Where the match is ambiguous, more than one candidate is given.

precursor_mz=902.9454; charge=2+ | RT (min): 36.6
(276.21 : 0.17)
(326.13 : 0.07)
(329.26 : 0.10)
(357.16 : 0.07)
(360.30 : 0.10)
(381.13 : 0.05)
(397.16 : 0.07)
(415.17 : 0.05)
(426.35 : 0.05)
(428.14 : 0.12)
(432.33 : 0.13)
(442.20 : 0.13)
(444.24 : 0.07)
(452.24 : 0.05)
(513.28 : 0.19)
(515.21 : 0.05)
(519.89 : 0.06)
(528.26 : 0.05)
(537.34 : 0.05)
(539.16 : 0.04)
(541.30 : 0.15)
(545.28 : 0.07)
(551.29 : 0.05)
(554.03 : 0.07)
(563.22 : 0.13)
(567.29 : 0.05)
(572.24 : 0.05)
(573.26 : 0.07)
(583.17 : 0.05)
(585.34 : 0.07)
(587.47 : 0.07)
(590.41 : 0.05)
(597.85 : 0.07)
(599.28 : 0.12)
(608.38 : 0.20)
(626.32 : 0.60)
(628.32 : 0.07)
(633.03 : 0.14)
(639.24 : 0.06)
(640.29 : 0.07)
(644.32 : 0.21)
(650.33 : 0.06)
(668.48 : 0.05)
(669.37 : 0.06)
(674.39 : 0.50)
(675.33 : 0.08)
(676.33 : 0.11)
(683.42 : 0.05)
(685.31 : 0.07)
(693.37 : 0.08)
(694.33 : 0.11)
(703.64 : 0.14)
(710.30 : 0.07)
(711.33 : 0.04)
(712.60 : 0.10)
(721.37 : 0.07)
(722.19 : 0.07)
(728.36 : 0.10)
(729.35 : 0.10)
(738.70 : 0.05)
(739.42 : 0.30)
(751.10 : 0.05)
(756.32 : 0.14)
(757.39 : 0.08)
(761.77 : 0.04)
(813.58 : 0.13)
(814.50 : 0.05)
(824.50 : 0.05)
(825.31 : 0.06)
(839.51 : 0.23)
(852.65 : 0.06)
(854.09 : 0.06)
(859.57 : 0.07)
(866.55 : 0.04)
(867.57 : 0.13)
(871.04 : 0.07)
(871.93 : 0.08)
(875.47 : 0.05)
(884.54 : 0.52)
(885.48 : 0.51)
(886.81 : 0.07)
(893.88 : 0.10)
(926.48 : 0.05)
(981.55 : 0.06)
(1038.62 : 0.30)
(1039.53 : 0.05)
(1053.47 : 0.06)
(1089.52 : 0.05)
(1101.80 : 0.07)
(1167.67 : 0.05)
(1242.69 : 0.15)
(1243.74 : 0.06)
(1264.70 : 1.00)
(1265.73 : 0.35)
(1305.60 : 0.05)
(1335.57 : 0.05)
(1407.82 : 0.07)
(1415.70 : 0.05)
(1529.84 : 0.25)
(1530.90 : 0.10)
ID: AVLDAAPEGPAHLGDDTR
Confidence: 99%
Monoisotopic mass: 1803.8751 Da | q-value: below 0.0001 | Order taken from the database: A1-A6, G14-D16, T17-R18
What each peak is: 276.21 [y2]; 452.24 [b5-H2O]; 513.28 [a6]; 519.89 [y10^2+]; 541.30 [b6]; 545.28 [y5-H2O]; 563.22 [y5]; 633.03 [y12^2+]; 676.33 [y6]; 739.42 [a8]; 813.58 [y7]; 814.50 [y7 M+1]; 824.50 [b9]; 866.55 [y8-H2O]; 867.57 [y17^2+ or y8-NH3]; 884.54 [y8]; 893.88 [parent-H2O^2+]; 981.55 [y9]; 1038.62 [y10]; 1039.53 [y10 M+1]; 1167.67 [y11]; 1242.69 [b13]; 1243.74 [b13 M+1]; 1264.70 [y12]; 1265.73 [y12 M+1]; 1529.84 [b16]; 1530.90 [b16 M+1]

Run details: Material from Cutibacterium granulosum DSM 20700 was analysed. Digest: trypsin. Acquisition: CID on Orbitrap Fusion Lumos. Fragments were measured at unit resolution, so match them within 0.5 m/z.